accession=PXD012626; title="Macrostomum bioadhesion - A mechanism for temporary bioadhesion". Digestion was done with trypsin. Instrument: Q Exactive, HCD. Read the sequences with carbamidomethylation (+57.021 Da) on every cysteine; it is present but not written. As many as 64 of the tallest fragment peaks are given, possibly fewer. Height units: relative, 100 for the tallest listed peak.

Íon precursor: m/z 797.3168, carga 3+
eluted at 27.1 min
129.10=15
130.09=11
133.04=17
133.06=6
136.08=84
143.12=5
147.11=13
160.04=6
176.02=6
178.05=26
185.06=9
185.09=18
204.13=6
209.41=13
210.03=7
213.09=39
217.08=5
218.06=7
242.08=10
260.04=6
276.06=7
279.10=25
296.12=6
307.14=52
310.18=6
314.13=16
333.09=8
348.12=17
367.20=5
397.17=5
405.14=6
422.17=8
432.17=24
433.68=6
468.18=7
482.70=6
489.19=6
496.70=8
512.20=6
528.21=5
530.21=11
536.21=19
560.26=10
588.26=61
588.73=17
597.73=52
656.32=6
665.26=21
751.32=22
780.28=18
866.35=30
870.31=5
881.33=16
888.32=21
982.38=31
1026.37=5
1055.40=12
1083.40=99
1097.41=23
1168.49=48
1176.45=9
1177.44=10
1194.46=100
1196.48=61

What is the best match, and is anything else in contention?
{"RCDGVYDCGLPDTTDENDCK": "99%"}

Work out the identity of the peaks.
147.11 → y1
307.14 → y2
422.17 → y3
536.21 → y4
665.26 → y5
780.28 → y6
881.33 → y7
982.38 → y8
1097.41 → y9
1194.46 → y10
597.73 → y10 2+
432.17 → b3
489.19 → b4
588.26 → b5
751.32 → b6
866.35 → b7
433.68 → b7 2+
1026.37 → b8
1083.40 → b9
1196.48 → b10
129.10 → y1-H2O
130.09 → y1-NH3
405.14 → y3-NH3
1176.45 → y10-H2O
1177.44 → y10-NH3
588.73 → y10-H2O 2+
560.26 → a5
1055.40 → a9
1168.49 → a10
185.09 → internal-PD-CO
213.09 → internal-PD
217.08 → internal-DT
218.06 → internal-CG
276.06 → internal-CD
279.10 → internal-YD
296.12 → internal-PDT-H2O
314.13 → internal-PDT
333.09 → internal-CDG
530.21 → internal-PDTTD
133.04 → imm(C(cam))
136.08 → imm(Y)

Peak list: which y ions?
y1, y2, y3, y4, y5, y6, y7, y8, y9 and y10.